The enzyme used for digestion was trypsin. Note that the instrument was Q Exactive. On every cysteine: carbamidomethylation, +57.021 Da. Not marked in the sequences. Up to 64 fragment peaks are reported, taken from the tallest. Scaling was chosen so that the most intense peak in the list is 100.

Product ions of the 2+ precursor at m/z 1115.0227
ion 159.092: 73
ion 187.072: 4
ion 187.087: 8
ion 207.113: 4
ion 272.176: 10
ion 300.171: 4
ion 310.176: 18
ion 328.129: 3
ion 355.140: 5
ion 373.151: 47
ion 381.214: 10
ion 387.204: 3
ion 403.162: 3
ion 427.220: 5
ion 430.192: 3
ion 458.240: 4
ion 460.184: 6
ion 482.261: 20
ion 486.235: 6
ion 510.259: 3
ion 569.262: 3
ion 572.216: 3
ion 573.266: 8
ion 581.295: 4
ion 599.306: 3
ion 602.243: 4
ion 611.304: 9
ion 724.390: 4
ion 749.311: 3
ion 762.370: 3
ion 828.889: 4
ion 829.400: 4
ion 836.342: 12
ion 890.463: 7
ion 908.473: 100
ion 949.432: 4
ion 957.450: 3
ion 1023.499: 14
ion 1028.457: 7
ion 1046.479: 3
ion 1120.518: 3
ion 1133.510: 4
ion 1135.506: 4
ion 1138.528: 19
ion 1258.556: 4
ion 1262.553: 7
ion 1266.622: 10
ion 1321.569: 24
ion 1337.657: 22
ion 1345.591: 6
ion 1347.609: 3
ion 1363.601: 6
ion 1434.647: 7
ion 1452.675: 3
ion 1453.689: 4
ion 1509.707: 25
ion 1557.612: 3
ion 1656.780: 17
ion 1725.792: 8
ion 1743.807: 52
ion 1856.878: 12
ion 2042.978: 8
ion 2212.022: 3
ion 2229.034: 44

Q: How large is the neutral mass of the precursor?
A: The expression (m/z − 1.00728) × 2 evaluates to 2228.031 Da.

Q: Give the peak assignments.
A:
m/z 310.176: y2
m/z 381.214: y3
m/z 581.295: y5
m/z 1337.657: y12
m/z 1452.675: y13
m/z 1509.707: y14
m/z 1656.780: y15
m/z 828.889: y15 2+
m/z 1743.807: y16
m/z 1856.878: y17
m/z 2042.978: y18
m/z 187.072: b2
m/z 373.151: b3
m/z 486.235: b4
m/z 573.266: b5
m/z 1725.792: y16-H2O
m/z 355.140: b3-H2O
m/z 458.240: a4
m/z 2229.034: prec
m/z 272.176: int(WI-CO)
m/z 300.171: int(WI)
m/z 387.204: int(WIS)
m/z 427.220: int(PSLE)
m/z 159.092: imm. W
m/z 1453.689: y13 isotope

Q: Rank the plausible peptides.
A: GEWISFGDTKDDPSLEAAYK
Confidence in the match: secure

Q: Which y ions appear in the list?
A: y2, y3, y5, y12, y13, y14, y15, y16, y17 and y18.

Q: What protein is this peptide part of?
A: Metal-binding protein ZinT (FUT82_06925, A0AAE6M6P1, Treponema phagedenis), residues 46 to 65; number of other genes with the same peptide: 1.

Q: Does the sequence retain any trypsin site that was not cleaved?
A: 1 missed, following K10.